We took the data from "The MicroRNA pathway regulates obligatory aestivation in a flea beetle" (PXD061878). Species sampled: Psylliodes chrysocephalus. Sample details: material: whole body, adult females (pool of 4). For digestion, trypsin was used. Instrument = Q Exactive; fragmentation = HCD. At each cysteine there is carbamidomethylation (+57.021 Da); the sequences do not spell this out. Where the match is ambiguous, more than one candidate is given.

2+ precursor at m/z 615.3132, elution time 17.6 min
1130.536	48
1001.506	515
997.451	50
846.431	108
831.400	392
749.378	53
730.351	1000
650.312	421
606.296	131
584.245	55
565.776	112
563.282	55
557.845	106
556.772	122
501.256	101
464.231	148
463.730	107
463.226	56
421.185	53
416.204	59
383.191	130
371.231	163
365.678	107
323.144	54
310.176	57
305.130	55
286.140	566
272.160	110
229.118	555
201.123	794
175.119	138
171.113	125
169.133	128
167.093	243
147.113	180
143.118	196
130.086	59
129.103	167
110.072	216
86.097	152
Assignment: VEGLTPGHEYK
Probability: 99%
PTMs: none; Chemical formula: C55H84N14O18; Theoretical neutral mass: 1228.6088 Da; Precursor error: +2.5 ppm; Explained intensity: 74%; Bond coverage: 7 of 10; Protein match: non-specific serine/threonine protein kinase (PSYICH_LOCUS4557, A0A9P0CR31); Measured neutral mass: 1228.612 Da; Stretches of unproven order: P6-E9
Explained peaks:
147.113	y1
310.176	y2
730.351	y6
365.678	y6²⁺
831.400	y7
416.204	y7²⁺
1001.506	y9
501.256	y9²⁺
565.776	y10²⁺
229.118	b2
286.140	b3
129.103	y1-H2O
130.086	y1-NH3
464.231	y8-NH3²⁺
556.772	y10-H2O²⁺
201.123	a2
143.118	internal GL-CO
171.113	internal GL
272.160	internal GLT
421.185	internal PGHE
584.245	internal PGHEY
86.097	Imm-L/I
110.072	Imm-H